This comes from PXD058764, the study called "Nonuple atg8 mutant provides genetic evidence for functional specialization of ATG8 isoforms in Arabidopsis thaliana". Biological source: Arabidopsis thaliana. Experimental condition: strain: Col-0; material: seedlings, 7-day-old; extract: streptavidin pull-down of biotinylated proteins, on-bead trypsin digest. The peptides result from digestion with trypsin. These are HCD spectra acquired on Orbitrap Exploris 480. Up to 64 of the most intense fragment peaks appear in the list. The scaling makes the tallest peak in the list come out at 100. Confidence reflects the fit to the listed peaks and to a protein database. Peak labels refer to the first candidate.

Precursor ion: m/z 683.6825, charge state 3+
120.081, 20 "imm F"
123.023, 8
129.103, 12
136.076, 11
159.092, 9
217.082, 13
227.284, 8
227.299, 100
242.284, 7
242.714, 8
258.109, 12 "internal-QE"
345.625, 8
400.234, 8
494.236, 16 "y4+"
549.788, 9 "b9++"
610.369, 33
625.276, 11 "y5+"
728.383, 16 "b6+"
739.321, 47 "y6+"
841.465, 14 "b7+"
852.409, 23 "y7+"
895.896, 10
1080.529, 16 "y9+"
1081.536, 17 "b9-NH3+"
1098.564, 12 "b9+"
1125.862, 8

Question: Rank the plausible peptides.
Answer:
#1 KIDEEILQEVINMGFDR	99%

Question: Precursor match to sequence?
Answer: The computed m/z is 683.6822; the error is therefore +0.4 ppm.

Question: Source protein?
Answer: SNF1-related protein kinase catalytic subunit alpha KIN10 (KIN10, Q38997), residues 292 to 308 (shared; other genes: 3).